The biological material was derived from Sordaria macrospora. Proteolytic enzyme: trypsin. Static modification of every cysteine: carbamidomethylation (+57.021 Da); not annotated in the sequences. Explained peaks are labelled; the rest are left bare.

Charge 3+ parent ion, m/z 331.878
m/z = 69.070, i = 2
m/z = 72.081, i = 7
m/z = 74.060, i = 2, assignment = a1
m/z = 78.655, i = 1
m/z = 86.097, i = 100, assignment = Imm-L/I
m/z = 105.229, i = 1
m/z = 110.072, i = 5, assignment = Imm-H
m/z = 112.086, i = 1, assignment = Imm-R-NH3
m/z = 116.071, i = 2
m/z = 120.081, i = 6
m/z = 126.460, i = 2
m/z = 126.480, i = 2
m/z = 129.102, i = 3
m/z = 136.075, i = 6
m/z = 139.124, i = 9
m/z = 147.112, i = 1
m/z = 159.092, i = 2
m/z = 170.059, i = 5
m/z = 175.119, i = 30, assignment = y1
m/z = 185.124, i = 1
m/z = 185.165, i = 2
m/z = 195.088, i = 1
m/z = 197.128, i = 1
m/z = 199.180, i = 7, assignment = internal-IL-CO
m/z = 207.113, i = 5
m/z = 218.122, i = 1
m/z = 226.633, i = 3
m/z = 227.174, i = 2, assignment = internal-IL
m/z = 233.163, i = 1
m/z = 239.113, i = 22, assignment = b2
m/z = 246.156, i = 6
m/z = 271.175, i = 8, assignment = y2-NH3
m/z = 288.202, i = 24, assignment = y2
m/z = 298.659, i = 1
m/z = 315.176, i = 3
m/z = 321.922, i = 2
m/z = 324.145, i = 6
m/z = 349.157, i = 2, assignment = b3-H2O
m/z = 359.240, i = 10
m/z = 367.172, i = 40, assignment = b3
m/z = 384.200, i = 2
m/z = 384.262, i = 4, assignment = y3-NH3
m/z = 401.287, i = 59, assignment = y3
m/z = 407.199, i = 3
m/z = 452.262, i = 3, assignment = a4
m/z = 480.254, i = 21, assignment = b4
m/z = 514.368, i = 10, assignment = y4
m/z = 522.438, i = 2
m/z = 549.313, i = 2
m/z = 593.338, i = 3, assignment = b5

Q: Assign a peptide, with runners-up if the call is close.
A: THQILLLR
Assignment confidence: confident

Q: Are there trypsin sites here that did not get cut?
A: No missed sites.

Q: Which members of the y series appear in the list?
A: y1, y2, y3 and y4.

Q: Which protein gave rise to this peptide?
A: alpha-1,2-Mannosidase (SMACR_04988, A0A8S8Z9D1), residues 971 to 978.